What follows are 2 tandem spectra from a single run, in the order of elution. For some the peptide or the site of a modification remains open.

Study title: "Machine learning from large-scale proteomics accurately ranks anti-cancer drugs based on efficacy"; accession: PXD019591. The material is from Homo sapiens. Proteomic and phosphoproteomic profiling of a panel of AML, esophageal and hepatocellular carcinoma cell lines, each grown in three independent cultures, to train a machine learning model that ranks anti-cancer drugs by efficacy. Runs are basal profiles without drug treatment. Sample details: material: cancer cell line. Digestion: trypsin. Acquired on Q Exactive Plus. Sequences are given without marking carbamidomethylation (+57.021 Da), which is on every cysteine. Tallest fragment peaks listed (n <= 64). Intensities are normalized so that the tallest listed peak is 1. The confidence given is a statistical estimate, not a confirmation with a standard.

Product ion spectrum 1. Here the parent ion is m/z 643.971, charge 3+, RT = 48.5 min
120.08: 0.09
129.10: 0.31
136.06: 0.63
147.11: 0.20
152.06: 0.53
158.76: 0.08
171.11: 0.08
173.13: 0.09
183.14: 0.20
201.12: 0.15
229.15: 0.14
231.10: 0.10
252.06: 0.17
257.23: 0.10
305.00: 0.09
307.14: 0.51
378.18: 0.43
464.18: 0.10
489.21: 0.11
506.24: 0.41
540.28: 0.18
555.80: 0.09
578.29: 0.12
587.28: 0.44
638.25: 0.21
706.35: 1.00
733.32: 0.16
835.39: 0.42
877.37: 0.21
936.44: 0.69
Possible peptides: unidentified

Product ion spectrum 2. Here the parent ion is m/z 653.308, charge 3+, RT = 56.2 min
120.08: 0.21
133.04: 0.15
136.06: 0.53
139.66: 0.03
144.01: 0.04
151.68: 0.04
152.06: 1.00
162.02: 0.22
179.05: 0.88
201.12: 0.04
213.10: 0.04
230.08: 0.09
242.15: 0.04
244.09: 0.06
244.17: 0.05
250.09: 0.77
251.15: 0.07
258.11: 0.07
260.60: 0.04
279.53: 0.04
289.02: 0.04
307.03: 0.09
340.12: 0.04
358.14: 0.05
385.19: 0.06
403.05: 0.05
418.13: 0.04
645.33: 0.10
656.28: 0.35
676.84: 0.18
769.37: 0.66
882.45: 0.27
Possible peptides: not identified